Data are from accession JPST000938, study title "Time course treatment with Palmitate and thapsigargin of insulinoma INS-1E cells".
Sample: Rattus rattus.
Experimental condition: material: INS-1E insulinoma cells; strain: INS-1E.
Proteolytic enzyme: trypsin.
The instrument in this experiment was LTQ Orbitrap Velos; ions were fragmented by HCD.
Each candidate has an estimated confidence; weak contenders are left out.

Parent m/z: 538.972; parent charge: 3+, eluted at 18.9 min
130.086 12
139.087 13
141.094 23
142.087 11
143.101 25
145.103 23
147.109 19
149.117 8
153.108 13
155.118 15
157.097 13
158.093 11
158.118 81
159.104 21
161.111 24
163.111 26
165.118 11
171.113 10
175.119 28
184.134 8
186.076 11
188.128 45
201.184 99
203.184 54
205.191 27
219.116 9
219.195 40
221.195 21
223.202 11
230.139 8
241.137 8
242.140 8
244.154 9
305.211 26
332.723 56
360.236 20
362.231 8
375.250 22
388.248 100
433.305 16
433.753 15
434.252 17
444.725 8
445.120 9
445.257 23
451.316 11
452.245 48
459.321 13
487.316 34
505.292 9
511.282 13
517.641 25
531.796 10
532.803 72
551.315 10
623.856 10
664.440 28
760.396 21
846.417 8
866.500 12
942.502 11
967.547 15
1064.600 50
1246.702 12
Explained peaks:
158.093,y1-NH3
175.119,y1
305.211,tag ion
332.723,y3++
433.753,y5++
452.245,b1
487.316,b2-CH4SO
517.641,precursor-CH4SO+++
532.803,y7++
551.315,b2
664.440,y3
866.500,y5
967.547,y6
1064.600,y7
Match: (itraq8)-M(ox)VPTSDK(itraq8)GR - firm
Mods: an iTRAQ 8-plex tag on the N-terminus, oxidation on M1 and an iTRAQ 8-plex tag on K7
Theoretical neutral mass: 1613.9021 Da
Explained intensity: 29%
Bond coverage: 6 of 8
Source protein: Elongation factor 2 (Eef2, P05197)
Position in protein: 401-409
Precursor neutral mass: 1613.894 Da
Order not fixed by the main ion series: S5-D6, K7-G8